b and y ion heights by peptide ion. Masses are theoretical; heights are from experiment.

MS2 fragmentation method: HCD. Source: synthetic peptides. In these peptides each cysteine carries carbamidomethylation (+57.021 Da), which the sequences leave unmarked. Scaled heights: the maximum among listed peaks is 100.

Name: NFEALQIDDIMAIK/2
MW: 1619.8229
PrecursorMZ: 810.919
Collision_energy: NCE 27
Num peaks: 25
147.113 18 y1
260.197 12 y2
262.119 87 b2
331.234 19 y3
391.161 82 b3
462.198 75 b4
462.274 19 y4
523.781 2 y9++
575.282 24 b5
575.359 8 y5
580.323 4 y10++
680.363 2 y12++
690.385 12 y6
703.341 12 b6
753.897 1 y13++
805.412 63 y7
816.425 8 b7
918.496 83 y8
1046.555 100 y9
1159.639 72 y10
1230.676 71 y11
1290.604 2 b11
1359.719 46 y12
1361.641 2 b12
1474.725 2 b13

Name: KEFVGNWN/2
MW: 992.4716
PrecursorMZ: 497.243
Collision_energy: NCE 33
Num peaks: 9
133.061 100 y1
258.145 19 b2
319.140 22 y2
405.213 16 b3
490.204 1 y4
504.282 26 b4
561.303 8 b5
675.346 26 b6
861.425 8 b7

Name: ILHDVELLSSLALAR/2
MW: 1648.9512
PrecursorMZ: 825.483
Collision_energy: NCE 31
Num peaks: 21
175.119 15 y1
227.175 10 b2
246.156 7 y2
359.240 6 y3
364.234 45 b3
430.277 10 y4
479.261 34 b4
578.330 20 b5
630.393 13 y6
707.372 33 b6
712.399 100 y13++
717.425 47 y7
768.941 12 y14++
820.456 18 b7
830.509 41 y8
933.540 6 b8
943.594 43 y9
1072.636 69 y10
1171.704 55 y11
1286.731 84 y12
1423.790 15 y13

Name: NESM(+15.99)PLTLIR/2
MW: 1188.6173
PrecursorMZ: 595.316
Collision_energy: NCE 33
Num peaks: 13
175.119 11 y1
244.093 32 b2
288.203 4 y2
331.125 9 b3
356.739 9 y6++
401.287 7 y3
430.257 3 y7++
478.160 2 b4
502.335 13 y4
615.419 5 y5
712.472 100 y6
859.507 8 y7
946.539 14 y8

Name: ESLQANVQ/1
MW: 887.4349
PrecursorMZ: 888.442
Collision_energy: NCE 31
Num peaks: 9
147.076 100 y1
217.082 37 b2
246.145 80 y2
330.166 31 b3
431.225 42 y4
458.225 60 b4
529.262 75 b5
643.305 47 b6
742.373 72 b7

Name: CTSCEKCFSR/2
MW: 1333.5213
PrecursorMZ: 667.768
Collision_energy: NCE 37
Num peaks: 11
175.119 39 y1
262.086 40 b2
262.151 19 y2
409.219 26 y3
493.713 27 y7++
537.229 17 y8++
569.250 46 y4
697.345 54 y5
826.388 44 y6
986.418 50 y7
1073.450 100 y8

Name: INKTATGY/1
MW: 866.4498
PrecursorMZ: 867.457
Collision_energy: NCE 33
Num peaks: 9
228.134 48 b2
340.150 27 y3
356.229 61 b3
457.277 100 b4
528.314 68 b5
629.362 41 b6
640.330 77 y6
686.383 16 b7
754.373 27 y7

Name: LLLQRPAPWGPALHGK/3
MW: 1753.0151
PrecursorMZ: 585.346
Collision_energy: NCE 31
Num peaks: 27
147.113 3 y1
204.134 6 y2
227.175 22 b2
311.687 7 y6++
340.198 4 y7++
341.193 15 y3
396.758 3 b7++
445.285 3 b8++
454.277 4 y4
481.764 8 y9++
525.314 3 y5
538.324 1 b9++
566.835 3 b10++
622.367 16 y6
624.419 3 b5
643.859 6 y12++
679.389 23 y7
707.889 20 y13++
764.431 100 y14++
792.509 15 b7
820.973 28 y15++
865.468 8 y8
962.521 7 y9
1075.641 3 b9
1130.611 5 y11
1132.663 3 b10
1300.752 2 b12

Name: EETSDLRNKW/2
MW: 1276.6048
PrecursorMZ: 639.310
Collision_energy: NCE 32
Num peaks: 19
205.097 19 y1
259.092 51 b2
333.192 9 y2
358.714 12 y5++
360.140 4 b3
416.227 4 y6++
447.235 7 y3
459.743 9 y7++
510.267 53 y8++
537.265 16 b9++
574.788 15 y9++
603.336 24 y4
716.420 89 y5
831.447 39 y6
918.479 70 y7
945.427 12 b8
1019.527 100 y8
1073.522 23 b9
1148.569 7 y9

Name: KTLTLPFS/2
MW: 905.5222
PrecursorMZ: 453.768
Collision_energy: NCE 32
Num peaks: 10
106.050 29 y1
230.150 2 b2
253.118 16 y2
343.234 3 b3
350.171 22 y3
444.282 8 b4
463.255 3 y4
557.366 100 b5
654.419 9 b6
801.487 6 b7

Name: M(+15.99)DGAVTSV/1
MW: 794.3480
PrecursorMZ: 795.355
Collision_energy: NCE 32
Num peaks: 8
205.118 5 y2
263.070 44 b2
306.166 5 y3
320.091 54 b3
391.128 100 b4
490.197 19 b5
591.244 6 b6
678.276 1 b7

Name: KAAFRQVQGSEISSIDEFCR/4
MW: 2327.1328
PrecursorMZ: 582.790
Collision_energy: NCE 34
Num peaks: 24
175.119 16 y1
200.139 2 b2
335.150 12 y2
351.706 1 b6++
401.240 2 b7++
420.189 2 y6++
465.269 7 b8++
468.253 3 b13+++
482.218 35 y3
493.780 4 b9++
537.296 14 b10++
601.817 83 b11++
611.261 41 y4
658.359 17 b12++
701.875 10 b13++
726.288 100 y5
745.392 7 b14++
801.473 5 b7
839.372 11 y6
859.447 2 b16++
926.404 10 y7
929.532 4 b8
1013.436 7 y8
1202.628 5 b11

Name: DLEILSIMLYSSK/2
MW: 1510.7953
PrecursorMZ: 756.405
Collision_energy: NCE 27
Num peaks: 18
147.113 3 y1
229.118 46 b2
234.145 6 y2
321.177 18 y3
358.161 90 b3
471.245 44 b4
484.240 22 y4
584.329 13 b5
597.324 16 y5
671.361 12 b6
728.365 43 y6
841.449 25 y7
915.486 5 b8
928.481 99 y8
1028.570 2 b9
1041.565 100 y9
1154.649 43 y10
1283.692 18 y11

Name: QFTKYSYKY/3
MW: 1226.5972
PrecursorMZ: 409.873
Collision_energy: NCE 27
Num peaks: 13
182.081 70 y1
276.134 7 b2
280.639 14 y4++
310.176 83 y2
362.171 10 y5++
426.219 40 y6++
473.239 49 y3
476.742 62 y7++
523.769 80 b8++
550.277 22 y8++
560.271 100 y4
723.335 75 y5
851.430 16 y6